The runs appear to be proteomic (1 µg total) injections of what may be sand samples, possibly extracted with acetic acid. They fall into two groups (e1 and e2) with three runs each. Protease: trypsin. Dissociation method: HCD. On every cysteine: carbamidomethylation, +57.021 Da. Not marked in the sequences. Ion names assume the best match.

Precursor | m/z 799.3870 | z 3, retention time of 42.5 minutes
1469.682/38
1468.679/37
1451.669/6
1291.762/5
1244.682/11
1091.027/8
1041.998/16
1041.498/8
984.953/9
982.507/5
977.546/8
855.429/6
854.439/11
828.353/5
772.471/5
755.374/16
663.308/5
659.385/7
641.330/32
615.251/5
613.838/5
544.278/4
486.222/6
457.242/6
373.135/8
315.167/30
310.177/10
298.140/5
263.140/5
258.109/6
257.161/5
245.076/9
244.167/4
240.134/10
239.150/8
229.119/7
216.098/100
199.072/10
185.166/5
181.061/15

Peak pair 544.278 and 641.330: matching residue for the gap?
Gap of 97.052 observed, consistent with residue mass 97.053 for proline (P).

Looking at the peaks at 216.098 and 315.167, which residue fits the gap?
Gap 99.069: valine (V), residue mass 99.068.

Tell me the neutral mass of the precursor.
The expression (m/z − 1.00728) × 3 evaluates to 2395.139 Da.

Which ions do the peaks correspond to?
216.098 b2 | 1469.682 y12 isotope | 1468.679 y12 | 641.330 y5 | 315.167 b3 | 755.374 y6 | 1041.998 y17++ isotope | 854.439 y7 | 199.072 b2-NH3 | 310.177 y2 | 245.076 int(DE) | 984.953 y16++ | 373.135 int(DEQ) | 1041.498 y17++ | 1091.027 y18++ | 229.119 int(LD) | 457.242 y3 | 486.222 int(LDEQ) | 258.109 int(EQ) | 257.161 int(QK) | 982.507 y8 | 298.140 b3-NH3 | 544.278 y4

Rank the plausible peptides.
SQVLDEQKPMEEQVNPSFYK - near certain, 99%

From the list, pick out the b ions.
b2 and b3.

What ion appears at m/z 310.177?
m/z 310.177 is assigned as y2, that is, the last 2 residues (YK), charge 1+.